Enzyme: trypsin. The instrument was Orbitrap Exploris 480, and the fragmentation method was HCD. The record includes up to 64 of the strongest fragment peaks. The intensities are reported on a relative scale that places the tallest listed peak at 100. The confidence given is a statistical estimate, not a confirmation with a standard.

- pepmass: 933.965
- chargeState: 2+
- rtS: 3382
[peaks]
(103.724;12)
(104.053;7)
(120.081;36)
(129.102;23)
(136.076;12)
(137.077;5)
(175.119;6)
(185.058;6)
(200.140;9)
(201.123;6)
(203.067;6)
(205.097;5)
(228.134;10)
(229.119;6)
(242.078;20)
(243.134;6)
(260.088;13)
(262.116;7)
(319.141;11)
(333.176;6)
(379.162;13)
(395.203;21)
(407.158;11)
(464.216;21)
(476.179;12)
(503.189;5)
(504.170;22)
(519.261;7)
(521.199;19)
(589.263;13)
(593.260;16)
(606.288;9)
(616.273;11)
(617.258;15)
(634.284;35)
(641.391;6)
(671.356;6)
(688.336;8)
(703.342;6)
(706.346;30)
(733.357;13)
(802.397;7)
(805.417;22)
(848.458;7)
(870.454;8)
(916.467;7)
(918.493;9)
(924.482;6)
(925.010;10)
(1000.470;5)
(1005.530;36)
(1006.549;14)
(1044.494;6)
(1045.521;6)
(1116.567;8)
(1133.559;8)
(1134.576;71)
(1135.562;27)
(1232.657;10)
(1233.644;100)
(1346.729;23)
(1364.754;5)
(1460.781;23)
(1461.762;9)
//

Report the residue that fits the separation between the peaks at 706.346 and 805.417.
That is a gap of 99.071, so it matches valine (V) (residue mass 99.068).

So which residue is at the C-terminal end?
Lysine (K).

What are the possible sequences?
DSGFNIVESLVLEMADK - confident

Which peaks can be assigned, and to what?
- 104.053: imm M
- 120.081: imm F
- 129.102: y1-H2O
- 185.058: b2-H2O
- 200.140: internal-NI-CO
- 201.123: internal-SL
- 203.067: b2
- 205.097: internal-GF
- 228.134: internal-NI
- 229.119: internal-VE
- 242.078: b3-H2O
- 243.134: internal-LE
- 260.088: b3
- 319.141: internal-GFN
- 333.176: y3
- 379.162: a4
- 407.158: b4
- 464.216: y4
- 503.189: b5-H2O
- 504.170: b5-NH3
- 521.199: b5
- 593.260: y5
- 606.288: a6
- 616.273: b6-H2O
- 617.258: b6-NH3
- 634.284: b6
- 688.336: y6-H2O
- 706.346: y6
- 733.357: b7
- 805.417: y7
- 918.493: y8
- 1005.530: y9
- 1044.494: b10-H2O
- 1116.567: y10-H2O
- 1134.576: y10
- 1233.644: y11
- 1346.729: y12
- 1460.781: y13

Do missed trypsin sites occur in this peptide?
None were missed.